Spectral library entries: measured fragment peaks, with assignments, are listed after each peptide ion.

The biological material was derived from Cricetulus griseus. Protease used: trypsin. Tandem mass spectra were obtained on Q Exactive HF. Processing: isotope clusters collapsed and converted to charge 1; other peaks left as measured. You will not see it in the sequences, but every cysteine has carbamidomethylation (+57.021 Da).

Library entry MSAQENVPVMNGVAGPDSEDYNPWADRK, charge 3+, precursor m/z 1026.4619
169.134(0.069) (internal VP-CO)
175.119(0.048)
191.085(0.054) (a2)
197.128(0.097) (internal VP)
200.103(0.075) (internal AQ)
201.070(0.055) (b2-H2O)
219.080(0.074) (b2)
258.109(0.068) (internal QE)
272.106(0.117) (b3-H2O)
287.135(0.053) (internal SAQ)
303.214(0.247) (y2)
307.144(0.080)
328.169(0.064) (internal PVM)
343.160(0.057) (internal ENV)
355.125(0.083)
372.152(0.056) (internal QEN)
418.176(0.061) (b4)
418.241(0.063) (y3)
442.212(0.059) (internal PVMN)
454.193(0.090)
471.218(0.078) (internal QENV)
482.208(0.072)
489.278(0.088) (y4)
499.233(0.069) (internal PVMNG)
542.257(0.050)
547.217(0.051) (b5)
570.310(0.073)
581.278(0.063)
598.304(0.117) (internal PVMNGV)
611.277(0.047)
612.266(0.056)
629.288(0.065)
644.219(0.048)
652.312(0.082)
661.260(0.054) (b6)
669.338(0.064)
725.289(0.052)
742.317(0.048) (b7-H2O)
743.304(0.074) (b7-NH3)
760.329(0.153) (b7)
772.412(0.366) (y6)
886.454(0.120) (y7)
938.440(0.048) (b9-H2O)
1049.518(0.298) (y8)
1151.026(0.091) (y21-NH3++)
1159.538(0.507) (y21++)
1161.012(0.136)
1164.544(0.107) (y9)
1380.618(0.340) (y11)
1546.652(0.055)
1574.665(0.048)
1592.695(0.280) (y13)
1649.721(0.703) (y14)
1720.758(0.741) (y15)
1876.850(0.216) (y17)
1987.930(0.061)
1990.882(0.141) (y18)
2051.005(0.084)
2121.931(0.230) (y19)
2302.019(0.162)
2318.044(1.000) (y21)
2417.127(0.183) (y22)
2531.160(0.123) (y23)
2660.192(0.099) (y24)
Reliability: 99%